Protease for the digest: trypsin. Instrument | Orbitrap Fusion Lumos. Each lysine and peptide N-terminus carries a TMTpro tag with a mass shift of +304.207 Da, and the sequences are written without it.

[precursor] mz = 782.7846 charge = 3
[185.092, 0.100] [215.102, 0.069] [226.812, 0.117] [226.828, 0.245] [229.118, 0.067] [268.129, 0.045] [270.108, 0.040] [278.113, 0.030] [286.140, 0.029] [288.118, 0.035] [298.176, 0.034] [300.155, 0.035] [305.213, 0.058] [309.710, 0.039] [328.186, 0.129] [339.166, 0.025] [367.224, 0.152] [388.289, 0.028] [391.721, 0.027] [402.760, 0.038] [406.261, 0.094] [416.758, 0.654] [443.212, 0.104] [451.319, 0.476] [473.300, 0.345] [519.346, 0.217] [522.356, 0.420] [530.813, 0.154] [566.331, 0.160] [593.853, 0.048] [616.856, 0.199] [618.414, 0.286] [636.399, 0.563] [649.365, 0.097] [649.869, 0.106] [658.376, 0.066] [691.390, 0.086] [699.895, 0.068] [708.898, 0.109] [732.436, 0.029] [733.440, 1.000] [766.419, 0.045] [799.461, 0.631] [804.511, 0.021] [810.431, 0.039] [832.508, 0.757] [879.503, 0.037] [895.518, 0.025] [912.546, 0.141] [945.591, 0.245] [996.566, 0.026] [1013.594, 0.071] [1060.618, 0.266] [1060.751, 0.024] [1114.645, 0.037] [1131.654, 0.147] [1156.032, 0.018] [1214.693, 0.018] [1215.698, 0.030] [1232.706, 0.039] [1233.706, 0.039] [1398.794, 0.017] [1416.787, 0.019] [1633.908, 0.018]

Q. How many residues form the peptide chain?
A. 16 residues.

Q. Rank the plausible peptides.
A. TIVDVLDATTTLYNAK
Reliability: confident

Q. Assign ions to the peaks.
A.
int. VD	215.102
int. LD	229.118
int. DAT-H2O	270.108
int. YN	278.113
int. DAT	288.118
int. LDA	300.155
whole tag	305.213
int. IVD	328.186
y4-NH3++	391.721
b1+	406.261
int. DVLD	443.212
y1+	451.319
b2+	519.346
y2+	522.356
b3+	618.414
y3+	636.399
b4+	733.440
y4+	799.461
a5+	804.511
b5+	832.508
y5-NH3+	895.518
y5+	912.546
b6+	945.591
y6-NH3+	996.566
y6+	1013.594
b7+	1060.618
y7+	1114.645
b8+	1131.654
b9-H2O+	1214.693
y8+	1215.698
b9+	1232.706
b9+ iso1	1233.706
b11-H2O+	1416.787

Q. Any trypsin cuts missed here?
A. No site was missed.